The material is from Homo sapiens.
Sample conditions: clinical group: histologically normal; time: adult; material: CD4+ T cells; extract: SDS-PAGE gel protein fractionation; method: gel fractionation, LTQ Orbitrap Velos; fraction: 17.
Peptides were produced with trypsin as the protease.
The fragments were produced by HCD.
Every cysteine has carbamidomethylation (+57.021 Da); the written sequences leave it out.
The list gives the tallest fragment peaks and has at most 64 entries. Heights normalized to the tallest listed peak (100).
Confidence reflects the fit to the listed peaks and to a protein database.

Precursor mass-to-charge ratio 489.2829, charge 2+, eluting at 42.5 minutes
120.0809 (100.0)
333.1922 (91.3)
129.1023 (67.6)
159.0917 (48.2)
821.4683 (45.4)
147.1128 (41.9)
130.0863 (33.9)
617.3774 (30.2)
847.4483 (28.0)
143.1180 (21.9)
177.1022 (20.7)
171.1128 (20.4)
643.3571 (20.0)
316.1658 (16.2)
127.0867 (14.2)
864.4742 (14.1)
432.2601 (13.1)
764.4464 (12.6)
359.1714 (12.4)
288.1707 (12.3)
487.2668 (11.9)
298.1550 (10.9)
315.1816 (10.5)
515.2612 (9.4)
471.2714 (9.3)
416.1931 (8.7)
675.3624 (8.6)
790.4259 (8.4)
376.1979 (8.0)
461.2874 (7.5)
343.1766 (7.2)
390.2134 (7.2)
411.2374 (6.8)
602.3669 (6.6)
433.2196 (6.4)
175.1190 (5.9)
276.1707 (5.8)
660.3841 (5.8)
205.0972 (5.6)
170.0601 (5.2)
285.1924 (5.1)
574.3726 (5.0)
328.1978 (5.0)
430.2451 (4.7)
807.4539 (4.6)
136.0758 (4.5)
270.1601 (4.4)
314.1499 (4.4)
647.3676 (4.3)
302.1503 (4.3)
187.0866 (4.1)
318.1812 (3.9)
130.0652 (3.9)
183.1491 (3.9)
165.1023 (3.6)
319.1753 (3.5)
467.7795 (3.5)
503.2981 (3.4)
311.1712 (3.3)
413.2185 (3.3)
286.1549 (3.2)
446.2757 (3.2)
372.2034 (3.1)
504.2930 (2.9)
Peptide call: [Carbamyl]-LGFKGVWK - highly likely, 95%
Modifications: carbamylation on the N-terminus
Chemical formula: C48H72N12O10
Calculated mass: 976.5494 Da
Explained intensity: 64%
Source protein: Solute carrier family 25 member 3 (SLC25A3, Q00325)
Position in protein: 306-313
Organism: Homo sapiens
Order not shown by the fragments: K4-G5
Labelled peaks:
mz,ion
147.1128,y1 +K
333.1922,y2 +W
432.2601,y3 +V
617.3774,y5 +KG
764.4464,y6 +F
821.4683,y7 +G
411.2374,y7++
130.0863,y1-NH3
315.1816,y2-H2O
316.1658,y2-NH3
343.1766,b3-H2O
471.2714,b4-H2O
129.1023,a1
177.1022,GF-CO internal
205.0972,GF internal
276.1707,FK internal
285.1924,KGV internal
286.1549,VW internal
390.2134,GFKG internal
120.0809,imm. F
159.0917,imm. W